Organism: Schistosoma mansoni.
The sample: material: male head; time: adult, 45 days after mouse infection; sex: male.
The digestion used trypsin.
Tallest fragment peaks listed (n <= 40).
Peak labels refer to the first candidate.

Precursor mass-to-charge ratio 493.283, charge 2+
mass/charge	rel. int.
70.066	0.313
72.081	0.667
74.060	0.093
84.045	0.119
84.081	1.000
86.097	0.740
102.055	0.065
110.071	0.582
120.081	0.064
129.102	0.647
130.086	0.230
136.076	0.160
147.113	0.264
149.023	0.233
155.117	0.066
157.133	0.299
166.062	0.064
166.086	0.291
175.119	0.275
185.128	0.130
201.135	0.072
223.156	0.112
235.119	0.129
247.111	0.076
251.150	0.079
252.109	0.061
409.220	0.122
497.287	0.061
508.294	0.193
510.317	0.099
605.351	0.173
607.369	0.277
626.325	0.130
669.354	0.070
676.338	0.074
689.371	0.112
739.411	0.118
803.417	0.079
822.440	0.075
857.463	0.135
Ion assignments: 175.119 y1 +R | 510.317 y4 +HVV | 607.369 y5 +P | 857.463 y7 +SY | 70.066 P immonium | 72.081 V immonium | 84.081 K-NH3 immonium | 110.071 H immonium | 136.076 Y immonium
Hits:
#1 KSYPHVVR - 99%
PTMs: none; Chemical formula: C45H72N14O11; Theoretical neutral mass: 984.5505 Da; Share of listed intensity explained: 41%; Protein match: Elongation factor 1-gamma, putative (G4LXB1); Residues: 177-184; Species: Schistosoma mansoni; Precursor neutral mass: 984.551 Da; Residues the ladder does not order: S2-Y3, H5-V7